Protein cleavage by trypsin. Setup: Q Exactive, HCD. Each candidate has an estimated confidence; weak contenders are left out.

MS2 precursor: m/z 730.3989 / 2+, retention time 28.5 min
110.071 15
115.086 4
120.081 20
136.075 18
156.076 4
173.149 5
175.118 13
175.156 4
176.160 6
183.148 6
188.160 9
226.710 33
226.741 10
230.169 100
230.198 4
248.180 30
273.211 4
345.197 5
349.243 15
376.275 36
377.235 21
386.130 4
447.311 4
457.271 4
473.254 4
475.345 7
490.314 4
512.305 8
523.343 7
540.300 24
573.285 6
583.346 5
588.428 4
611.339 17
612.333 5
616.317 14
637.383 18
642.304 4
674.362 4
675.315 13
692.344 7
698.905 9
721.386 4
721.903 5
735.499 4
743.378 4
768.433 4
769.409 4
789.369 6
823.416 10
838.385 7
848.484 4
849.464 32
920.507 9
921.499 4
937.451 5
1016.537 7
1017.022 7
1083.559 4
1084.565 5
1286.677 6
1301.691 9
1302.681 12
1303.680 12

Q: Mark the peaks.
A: 376.275 [y1 +K(+229.16)]; 523.343 [y2 +F]; 637.383 [y3 +N]; 849.464 [y5 +PD]; 920.507 [y6 +A]; 1083.559 [y7 +Y]; 377.235 [b1 +(+229.16)-F]; 540.300 [b2 +Y]; 611.339 [b3 +A]; 823.416 [b5 +PD]; 937.451 [b6 +N]; 349.243 [a1]; 512.305 [a2]; 583.346 [a3]; 721.386 [parent-H2O^2]; 120.081 [imm(F)]; 136.075 [imm(Y)]; 230.169 [tag ion]; 612.333 [b3 13C]; 921.499 [y6 13C]; 1084.565 [y7 13C]

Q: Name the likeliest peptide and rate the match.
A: (+229.16)-FYAPDNFK(+229.16)
P(correct): 99%

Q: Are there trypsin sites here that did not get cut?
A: None were missed.